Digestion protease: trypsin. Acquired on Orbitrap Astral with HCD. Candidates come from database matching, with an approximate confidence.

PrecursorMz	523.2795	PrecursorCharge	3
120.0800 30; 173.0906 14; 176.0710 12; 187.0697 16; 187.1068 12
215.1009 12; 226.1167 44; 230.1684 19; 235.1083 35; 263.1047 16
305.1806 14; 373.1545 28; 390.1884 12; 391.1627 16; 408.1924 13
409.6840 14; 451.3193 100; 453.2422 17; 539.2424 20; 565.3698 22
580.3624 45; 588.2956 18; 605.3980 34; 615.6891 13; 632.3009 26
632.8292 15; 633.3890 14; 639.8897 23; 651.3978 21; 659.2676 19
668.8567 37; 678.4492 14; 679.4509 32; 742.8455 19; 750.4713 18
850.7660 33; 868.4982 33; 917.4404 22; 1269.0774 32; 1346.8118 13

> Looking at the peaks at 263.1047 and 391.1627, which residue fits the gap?
The difference is 128.0580, which corresponds to glutamine (Q), residue mass 128.0586.

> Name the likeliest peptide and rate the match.
DFQQLADVAEK(+304.21)
Posterior probability: 0.99

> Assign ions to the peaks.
{"imm(F)": 120.0800, "a2": 235.1083, "b2": 263.1047, "b3-H2O": 373.1545, "b3": 391.1627, "y1": 451.3193, "y2": 580.3624, "b5": 632.3009, "y3-H2O": 633.3890, "y3": 651.3978, "y4": 750.4713, "b8": 917.4404}

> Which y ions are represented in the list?
y1, y2, y3 and y4.